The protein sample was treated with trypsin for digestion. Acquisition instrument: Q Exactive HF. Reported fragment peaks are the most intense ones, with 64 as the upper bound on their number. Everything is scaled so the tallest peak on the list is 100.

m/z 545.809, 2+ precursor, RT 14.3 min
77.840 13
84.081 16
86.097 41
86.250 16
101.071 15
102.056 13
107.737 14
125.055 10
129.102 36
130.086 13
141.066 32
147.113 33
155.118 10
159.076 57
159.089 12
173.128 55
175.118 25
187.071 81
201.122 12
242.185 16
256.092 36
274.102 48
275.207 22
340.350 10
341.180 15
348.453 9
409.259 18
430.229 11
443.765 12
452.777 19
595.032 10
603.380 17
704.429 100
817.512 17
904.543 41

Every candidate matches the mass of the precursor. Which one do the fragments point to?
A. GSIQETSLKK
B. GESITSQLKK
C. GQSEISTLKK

GESITSQLKK, option B. The counts of b and y ions that match are 2 for A, 10 for B and 2 for C.

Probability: 0.99
Peaks accounted for: 704.429 -> y6, 187.071 -> b2, 159.076 -> a2, 173.128 -> internal SI-CO, 274.102 -> b3, 904.543 -> y8, 86.097 -> imm. L/I, 129.102 -> y1-H2O, 256.092 -> b3-H2O, 147.113 -> y1, 275.207 -> y2, 452.777 -> y8²⁺, 409.259 -> y7²⁺, 603.380 -> y5, 817.512 -> y7, 84.081 -> imm. K-NH3, 242.185 -> internal LK, 101.071 -> imm. Q, 130.086 -> y1-NH3, 102.056 -> imm. E, 201.122 -> internal SI, 430.229 -> internal ITSQ